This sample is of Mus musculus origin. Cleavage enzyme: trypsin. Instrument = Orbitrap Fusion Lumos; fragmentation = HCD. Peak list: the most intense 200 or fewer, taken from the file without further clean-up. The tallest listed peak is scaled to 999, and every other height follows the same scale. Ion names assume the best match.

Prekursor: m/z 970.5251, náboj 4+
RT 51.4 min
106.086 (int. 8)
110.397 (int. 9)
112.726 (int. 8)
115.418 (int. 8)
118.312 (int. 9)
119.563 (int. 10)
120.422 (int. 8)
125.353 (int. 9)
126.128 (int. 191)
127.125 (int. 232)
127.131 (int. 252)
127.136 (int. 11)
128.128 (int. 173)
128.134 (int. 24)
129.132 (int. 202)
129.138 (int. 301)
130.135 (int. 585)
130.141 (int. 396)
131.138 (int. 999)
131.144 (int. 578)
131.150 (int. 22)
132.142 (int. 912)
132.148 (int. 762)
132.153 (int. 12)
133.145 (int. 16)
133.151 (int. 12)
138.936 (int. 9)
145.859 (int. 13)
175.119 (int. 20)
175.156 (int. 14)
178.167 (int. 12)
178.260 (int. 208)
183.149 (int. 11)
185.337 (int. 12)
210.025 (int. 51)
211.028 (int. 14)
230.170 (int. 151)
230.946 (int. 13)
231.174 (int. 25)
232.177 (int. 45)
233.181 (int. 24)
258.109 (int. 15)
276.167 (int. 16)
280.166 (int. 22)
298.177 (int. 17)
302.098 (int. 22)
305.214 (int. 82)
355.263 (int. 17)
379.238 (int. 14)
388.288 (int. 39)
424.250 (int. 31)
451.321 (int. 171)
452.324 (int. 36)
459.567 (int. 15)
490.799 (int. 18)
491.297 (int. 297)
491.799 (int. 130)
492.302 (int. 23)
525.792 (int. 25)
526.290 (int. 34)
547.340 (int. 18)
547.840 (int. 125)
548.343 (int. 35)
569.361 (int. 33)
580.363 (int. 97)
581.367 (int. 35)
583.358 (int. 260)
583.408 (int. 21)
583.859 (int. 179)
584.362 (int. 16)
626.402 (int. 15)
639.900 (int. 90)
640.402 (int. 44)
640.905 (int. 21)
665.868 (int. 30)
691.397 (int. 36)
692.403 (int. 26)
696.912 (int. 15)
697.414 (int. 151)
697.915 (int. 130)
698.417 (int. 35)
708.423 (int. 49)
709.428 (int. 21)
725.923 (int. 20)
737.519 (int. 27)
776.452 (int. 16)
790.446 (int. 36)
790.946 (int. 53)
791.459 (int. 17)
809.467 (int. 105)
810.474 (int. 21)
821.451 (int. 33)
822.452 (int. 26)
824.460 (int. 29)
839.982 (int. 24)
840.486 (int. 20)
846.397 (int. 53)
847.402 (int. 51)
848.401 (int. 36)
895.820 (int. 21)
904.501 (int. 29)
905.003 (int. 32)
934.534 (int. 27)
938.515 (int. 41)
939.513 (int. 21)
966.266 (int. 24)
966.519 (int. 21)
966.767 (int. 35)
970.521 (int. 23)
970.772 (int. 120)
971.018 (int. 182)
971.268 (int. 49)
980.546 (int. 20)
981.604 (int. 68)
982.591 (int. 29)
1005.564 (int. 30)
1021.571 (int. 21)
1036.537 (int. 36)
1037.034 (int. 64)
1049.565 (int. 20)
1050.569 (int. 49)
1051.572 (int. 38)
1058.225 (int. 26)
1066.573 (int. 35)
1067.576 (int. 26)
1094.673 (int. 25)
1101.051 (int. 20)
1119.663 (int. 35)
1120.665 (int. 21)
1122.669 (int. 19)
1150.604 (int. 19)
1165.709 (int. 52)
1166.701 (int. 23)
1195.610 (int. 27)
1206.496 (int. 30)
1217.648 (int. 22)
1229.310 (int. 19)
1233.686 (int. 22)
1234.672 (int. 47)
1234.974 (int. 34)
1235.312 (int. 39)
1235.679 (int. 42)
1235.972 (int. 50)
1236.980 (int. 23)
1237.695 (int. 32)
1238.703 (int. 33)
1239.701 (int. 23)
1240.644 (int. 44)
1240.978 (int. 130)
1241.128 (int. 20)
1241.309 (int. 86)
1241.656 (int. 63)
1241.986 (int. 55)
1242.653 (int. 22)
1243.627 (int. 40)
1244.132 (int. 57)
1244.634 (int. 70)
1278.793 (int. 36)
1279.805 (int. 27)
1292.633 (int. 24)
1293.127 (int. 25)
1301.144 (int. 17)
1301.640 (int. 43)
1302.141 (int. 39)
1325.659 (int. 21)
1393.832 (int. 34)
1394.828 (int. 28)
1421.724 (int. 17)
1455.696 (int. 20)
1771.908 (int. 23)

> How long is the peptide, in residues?
A total of 23 residues.

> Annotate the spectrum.
y1 451.32 | y2 580.36 | y3 708.42 | y4 809.47 | y5 938.52 | y6 1066.57 | y7 1195.61 | y12++ 1036.54 | y13++ 1101.05 | y16++ 1243.63 | y17++ 1301.14 | b1 737.52 | b3++ 491.30 | b4 1094.67 | b4++ 547.84 | b5 1165.71 | b5++ 583.36 | b6 1278.79 | b6++ 639.90 | b7 1393.83 | b7++ 697.41 | b8++ 725.92 | b9++ 790.45 | b10++ 839.98 | b11++ 904.50 | y3-NH3 691.40 | y4-H2O 791.46 | y17-NH3++ 1292.63 | parent-NH3++++ 966.27 | parent++++ 970.52 | internal EQ 258.11 | internal N(deam)GE 302.10 | tag ion 305.21 | reporter ion 126.13 | reporter ion 127.13 | reporter ion 127.13 | reporter ion 127.14 | reporter ion 128.13 | reporter ion 128.13 | reporter ion 129.13 | reporter ion 129.14 | reporter ion 130.14 | reporter ion 130.14 | reporter ion 131.14 | reporter ion 131.14 | reporter ion 131.15 | reporter ion 132.14 | reporter ion 132.15 | reporter ion 132.15 | reporter ion 133.15 | reporter ion 133.15 | y1 13C 452.32 | b3++ 13C 491.80 | b3++ 13C2 492.30 | b4++ 13C 548.34 | y2 13C 581.37 | b5++ 13C 583.86 | b5++ 13C2 584.36 | b6++ 13C 640.40 | b6++ 13C2 640.91 | y3-NH3 13C 692.40 | b7++ 13C 697.92 | b7++ 13C2 698.42 | y3 13C 709.43 | b9++ 13C 790.95 | y4 13C 810.47 | b10++ 13C 840.49 | b11++ 13C 905.00 | y5 13C 939.51 | parent-NH3++++ 13C 966.52 | parent-NH3++++ 13C2 966.77 | y12++ 13C 1037.03 | y6 13C 1067.58 | y16++ 13C 1244.13 | y16++ 13C2 1244.63 | b6 13C 1279.81 | y17-NH3++ 13C 1293.13 | y17++ 13C 1301.64 | y17++ 13C2 1302.14 | b7 13C 1394.83

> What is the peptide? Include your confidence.
(tmtpro)-K(tmtpro)EDIAIN(deam)GEVEGK(tmtpro)EEEEQETQEK(tmtpro)
Confidence: strong

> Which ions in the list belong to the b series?
b1, b3, b4, b5, b6, b7, b8, b9, b10 and b11.